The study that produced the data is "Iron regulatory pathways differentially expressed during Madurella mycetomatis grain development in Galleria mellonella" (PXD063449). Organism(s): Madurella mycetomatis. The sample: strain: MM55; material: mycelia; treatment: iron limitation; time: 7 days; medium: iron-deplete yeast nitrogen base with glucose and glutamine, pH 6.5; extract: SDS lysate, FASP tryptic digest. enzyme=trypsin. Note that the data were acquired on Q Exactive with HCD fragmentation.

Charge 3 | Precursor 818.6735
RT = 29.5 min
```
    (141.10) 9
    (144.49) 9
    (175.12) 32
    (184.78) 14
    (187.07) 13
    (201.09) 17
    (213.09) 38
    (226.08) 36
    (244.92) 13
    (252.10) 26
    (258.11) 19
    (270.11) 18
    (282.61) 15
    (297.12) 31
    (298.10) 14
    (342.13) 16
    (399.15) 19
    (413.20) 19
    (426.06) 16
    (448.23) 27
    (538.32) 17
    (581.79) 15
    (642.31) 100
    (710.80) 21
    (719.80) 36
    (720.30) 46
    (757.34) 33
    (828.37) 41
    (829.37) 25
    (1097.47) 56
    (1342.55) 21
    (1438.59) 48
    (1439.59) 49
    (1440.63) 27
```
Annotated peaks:
y1	175.12
y3	448.23
y5	642.31
y6	757.34
y7	828.37
y10	1097.47
y13	1438.59
y13++	719.80
y13-H2O++	710.80
b2-H2O	226.08
b3-H2O	297.12
b3-NH3	298.10
int EG	187.07
int AE	201.09
int PD	213.09
int AEG	258.11
int GPD	270.11
int PDE	342.13
int PDEG	399.15
y13 iso1	1439.59
Match: ENAEGEEASVPDEGPDADGHWSR
Confidence in the match: 0.90
Runners-up: none in contention
Modifications: none | Error: -0.7 ppm | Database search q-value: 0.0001 | From protein: Translation machinery-associated protein 20 (MMYC01_208069, A0A175VU46) | Residues: 135-157 | Taxon: Madurella mycetomatis | Precursor neutral mass: 2452.999 Da